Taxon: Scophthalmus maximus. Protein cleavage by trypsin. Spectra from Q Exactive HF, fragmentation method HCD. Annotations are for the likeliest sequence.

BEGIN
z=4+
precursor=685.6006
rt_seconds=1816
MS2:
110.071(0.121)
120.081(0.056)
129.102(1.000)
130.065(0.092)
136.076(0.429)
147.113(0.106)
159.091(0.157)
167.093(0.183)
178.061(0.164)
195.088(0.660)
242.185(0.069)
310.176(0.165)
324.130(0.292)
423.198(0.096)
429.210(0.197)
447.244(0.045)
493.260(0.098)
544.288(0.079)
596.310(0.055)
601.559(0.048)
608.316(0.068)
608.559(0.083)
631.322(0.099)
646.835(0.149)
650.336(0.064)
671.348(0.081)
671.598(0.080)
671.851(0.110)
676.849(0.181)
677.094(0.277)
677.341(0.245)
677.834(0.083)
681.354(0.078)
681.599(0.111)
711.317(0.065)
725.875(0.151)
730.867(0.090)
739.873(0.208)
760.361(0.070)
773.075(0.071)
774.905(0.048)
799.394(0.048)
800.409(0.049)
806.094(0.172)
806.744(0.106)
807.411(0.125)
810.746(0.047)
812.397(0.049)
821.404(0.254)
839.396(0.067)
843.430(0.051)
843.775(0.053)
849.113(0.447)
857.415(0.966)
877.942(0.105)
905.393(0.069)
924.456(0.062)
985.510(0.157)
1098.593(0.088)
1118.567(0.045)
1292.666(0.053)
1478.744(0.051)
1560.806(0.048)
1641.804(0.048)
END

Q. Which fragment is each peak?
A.
  147.113 y1
  310.176 y2
  544.288 y4
  631.322 y5
  760.361 y6
  857.415 y7
  429.210 y7 2+
  985.510 y8
  493.260 y8 2+
  1098.593 y9
  924.456 y15 2+
  773.075 y19 3+
  806.094 y20 3+
  849.113 y21 3+
  671.348 y22 4+
  195.088 b2
  324.130 b3
  423.198 b4
  596.310 b11 2+
  1292.666 b12
  646.835 b12 2+
  1478.744 b13
  739.873 b13 2+
  1641.804 b14
  821.404 b14 2+
  877.942 b15 2+
  810.746 b21 3+
  129.102 y1-H2O
  730.867 b13-H2O 2+
  812.397 b14-H2O 2+
  167.093 a2
  242.185 int(IK)
  110.071 immonium H
  136.076 immonium Y
  159.091 immonium W
  671.598 y22 4+ 13C
  671.851 y22 4+ 13C2

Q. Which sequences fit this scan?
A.
#1 GHEVTVLRPSDTWYIKPESPHYK (very high, 99%)